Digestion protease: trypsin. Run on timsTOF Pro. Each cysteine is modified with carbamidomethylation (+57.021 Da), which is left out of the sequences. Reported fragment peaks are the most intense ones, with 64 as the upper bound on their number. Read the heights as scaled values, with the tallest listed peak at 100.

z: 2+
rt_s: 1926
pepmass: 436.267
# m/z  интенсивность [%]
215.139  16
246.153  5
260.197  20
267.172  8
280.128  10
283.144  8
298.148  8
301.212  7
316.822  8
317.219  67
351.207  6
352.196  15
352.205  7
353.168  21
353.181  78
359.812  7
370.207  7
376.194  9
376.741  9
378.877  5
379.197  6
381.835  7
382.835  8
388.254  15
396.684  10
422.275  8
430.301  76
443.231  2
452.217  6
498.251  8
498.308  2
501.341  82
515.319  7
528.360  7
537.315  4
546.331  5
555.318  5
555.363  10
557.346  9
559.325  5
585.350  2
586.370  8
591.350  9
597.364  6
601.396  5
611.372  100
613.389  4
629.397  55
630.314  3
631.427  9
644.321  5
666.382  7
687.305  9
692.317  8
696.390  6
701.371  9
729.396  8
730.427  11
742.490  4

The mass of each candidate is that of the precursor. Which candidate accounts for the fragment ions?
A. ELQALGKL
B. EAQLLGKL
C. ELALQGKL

A: ELQALGKL. b and y ions that find a matching peak: 7 for A, 5 for B and 5 for C.

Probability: 0.99
Fragment matches:
a2: 215.139
y2: 260.197
y3: 317.219
b3-H2O: 353.181
internal-QALG: 370.207
y4: 430.301
y5: 501.341
b5: 555.318
y6: 629.397
y7: 742.490